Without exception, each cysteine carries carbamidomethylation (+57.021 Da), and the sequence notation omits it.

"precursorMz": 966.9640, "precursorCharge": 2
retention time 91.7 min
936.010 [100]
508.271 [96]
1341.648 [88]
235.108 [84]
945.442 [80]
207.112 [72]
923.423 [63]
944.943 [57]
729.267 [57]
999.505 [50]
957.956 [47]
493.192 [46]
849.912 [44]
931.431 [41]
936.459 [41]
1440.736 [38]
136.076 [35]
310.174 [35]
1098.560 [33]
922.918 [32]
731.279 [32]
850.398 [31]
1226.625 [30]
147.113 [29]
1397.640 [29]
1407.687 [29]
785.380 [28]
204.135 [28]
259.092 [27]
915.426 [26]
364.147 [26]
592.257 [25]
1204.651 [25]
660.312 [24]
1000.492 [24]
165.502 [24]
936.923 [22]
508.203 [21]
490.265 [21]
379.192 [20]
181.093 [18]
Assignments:
136.076  imm. Y
147.113  y1
207.112  a2
235.108  b2
259.092  int EE
310.174  y2
364.147  b3
490.265  y4-18
493.192  b4
508.271  y4
592.257  b5
729.267  b6
785.380  y14^2
849.912  y15^2
922.918  y16-17^2
923.423  y16-17^2 isotope
931.431  y16^2
957.956  precursor-18^2
1204.651  y11
1341.648  y12
1440.736  y13
Proposed peptide: AYEEVDQVLTGPTPTYK, carrying a sodium ion in place of a proton (+21.982 Da) at an undetermined site (90%)
Species: Bacillus atrophaeus | Measured neutral mass: 1931.913 Da

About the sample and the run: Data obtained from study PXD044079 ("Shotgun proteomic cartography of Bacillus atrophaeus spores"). The sample was obtained from Bacillus atrophaeus ATCC 9372. Sample details: strain: ATCC 9372; material: spores; extract: SDS-PAGE single band, trypsin digest. The peptides come from proteins digested with trypsin. The data come from Q Exactive HF.